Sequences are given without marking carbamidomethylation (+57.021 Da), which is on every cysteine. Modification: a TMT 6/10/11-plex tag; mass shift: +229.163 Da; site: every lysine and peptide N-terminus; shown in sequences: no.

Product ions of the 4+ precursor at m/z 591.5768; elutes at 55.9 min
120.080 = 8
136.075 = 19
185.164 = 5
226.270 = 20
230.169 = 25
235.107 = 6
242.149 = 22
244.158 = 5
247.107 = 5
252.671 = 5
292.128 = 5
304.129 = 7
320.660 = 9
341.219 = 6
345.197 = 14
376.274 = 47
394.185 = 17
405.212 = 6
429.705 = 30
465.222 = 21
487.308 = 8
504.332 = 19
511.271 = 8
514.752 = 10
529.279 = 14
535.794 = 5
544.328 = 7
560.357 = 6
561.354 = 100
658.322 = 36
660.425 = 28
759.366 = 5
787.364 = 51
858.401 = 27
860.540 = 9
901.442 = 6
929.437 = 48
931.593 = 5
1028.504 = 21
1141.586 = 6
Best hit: DPSEEAAVLQYASLVGQK (very high, 99%)
Elemental formula: C99[13C]8H173N23[15N]2O34; Matched intensity: 79%; Cleavages seen: 13 of 17; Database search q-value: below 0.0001; Protein: Arginyl-tRNA--protein transferase 1 (ATE1, O95260); Position in protein: 491-508; Protein's organism: Homo sapiens; Neutral mass: 2362.278 Da; Stretches of unproven order: P2-S3, Q10-A12, S13-L14
Marked peaks:
imm. Y 136.08
intact tag 230.17
int(YA) 235.11
int(LQ) 242.15
y2-NH3^2 244.16
y2^2 252.67
int(QY) 292.13
int(VLQ) 341.22
b1 345.20
y1 376.27
int(LQY) 405.21
y2-NH3 487.31
y2 504.33
b3-H2O 511.27
b3 529.28
y3-NH3 544.33
y3 561.35
b4 658.32
y4 660.43
a5 759.37
b5 787.36
b6 858.40
y6 860.54
a7 901.44
b7 929.44
b8 1028.50
b9 1141.59

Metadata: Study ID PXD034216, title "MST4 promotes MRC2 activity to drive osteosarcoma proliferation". The sample under study is from Homo sapiens. Experimental condition: strain: SaOS-2; material: osteosarcoma cells; tmt mix: MST4 overexpression and empty vector control, three replicates each. Proteins were cut into peptides with trypsin. The fragmentation method was HCD, and the measurements were made on Orbitrap Fusion.